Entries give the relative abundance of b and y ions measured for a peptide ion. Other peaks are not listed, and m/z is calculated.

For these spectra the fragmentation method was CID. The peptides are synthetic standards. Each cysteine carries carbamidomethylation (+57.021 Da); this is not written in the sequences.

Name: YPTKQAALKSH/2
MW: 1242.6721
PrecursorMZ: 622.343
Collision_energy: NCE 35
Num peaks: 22
243.109 33 y2
261.123 15 b2
362.171 21 b3
371.204 31 y3
377.714 3 y7++
380.703 3 b7++
441.761 5 y8++
484.288 26 y4
490.266 36 b4
492.285 62 y9++
540.812 79 y10++
544.809 100 b10++
555.325 46 y5
626.362 3 y6
689.362 13 b6
754.421 33 y7
760.399 46 b7
873.483 100 b8
882.516 21 y8
983.563 36 y9
1001.578 90 b9
1088.610 31 b10

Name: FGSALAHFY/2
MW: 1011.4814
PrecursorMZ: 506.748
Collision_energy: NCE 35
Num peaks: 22
182.081 24 y1
205.097 38 b2
269.126 2 y4++
292.129 22 b3
325.668 8 y5++
329.150 30 y2
342.677 4 b7++
361.187 2 y6++
363.166 14 b4
404.703 11 y7++
416.211 30 b8++
433.214 2 y8++
466.208 30 y3
476.250 41 b5
537.246 100 y4
547.287 8 b6
650.330 77 y5
684.346 24 b7
721.367 38 y6
808.399 66 y7
831.415 30 b8
865.420 24 y8

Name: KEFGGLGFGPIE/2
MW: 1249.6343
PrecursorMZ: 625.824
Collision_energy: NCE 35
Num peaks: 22
258.145 4 b2
261.145 7 y2
358.197 14 y3
405.213 13 b3
415.219 46 y4
447.229 2 b9++
462.235 8 b4
495.756 21 b10++
519.256 13 b5
552.298 100 b11++
562.287 18 y5
619.309 14 y6
632.340 15 b6
689.362 14 b7
732.393 9 y7
789.414 8 y8
836.430 73 b8
846.436 19 y9
893.452 30 b9
990.504 24 b10
993.504 16 y10
1103.588 47 b11

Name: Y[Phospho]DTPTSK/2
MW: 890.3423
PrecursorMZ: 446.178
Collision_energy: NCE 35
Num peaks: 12
147.113 13 y1
234.145 16 y2
324.664 1 y6++
335.193 8 y3
359.064 69 b2
432.245 100 y4
460.112 43 b3
533.293 85 y5
557.164 1 b4
648.320 6 y6
658.212 11 b5
745.244 13 b6

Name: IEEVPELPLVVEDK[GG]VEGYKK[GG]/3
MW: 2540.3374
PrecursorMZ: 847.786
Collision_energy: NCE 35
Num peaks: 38
243.134 14 b2
261.156 2 y1
372.177 66 b3
389.251 5 y2
471.245 91 b4
540.296 4 y7++
552.314 2 y3
568.298 3 b5
597.809 2 y8++
609.336 7 y4
662.331 2 y9++
697.340 3 b6
711.865 3 y10++
738.378 5 y5
761.399 6 y11++
810.424 15 b7
817.941 8 y12++
837.446 5 y6
866.467 27 y13++
902.491 2 b15++
907.477 5 b8
923.009 17 y14++
967.012 2 b16++
987.531 14 y15++
995.523 2 b17++
1020.561 3 b9
1077.054 3 b18++
1079.584 6 y7
1085.591 100 y17++
1119.630 3 b10
1141.102 15 b19++
1150.113 82 y18++
1194.611 3 y8
1214.634 12 y19++
1218.698 1 b11
1323.654 2 y9
1422.722 2 y10
1462.768 2 b13

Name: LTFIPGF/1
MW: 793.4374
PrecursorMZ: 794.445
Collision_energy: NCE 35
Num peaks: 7
320.160 100 y3
362.207 30 b3
433.245 5 y4
475.292 87 b4
572.344 6 b5
580.313 3 y5
629.366 17 b6

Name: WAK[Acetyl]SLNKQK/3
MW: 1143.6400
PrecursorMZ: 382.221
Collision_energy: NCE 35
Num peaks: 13
147.113 2 y1
258.124 6 b2
259.158 2 y4++
275.171 1 y2
359.216 3 y6++
403.266 1 y3
428.229 1 b3
435.745 1 b7++
444.269 50 y7++
479.788 100 y8++
499.775 10 b8++
515.261 3 b4
517.309 5 y4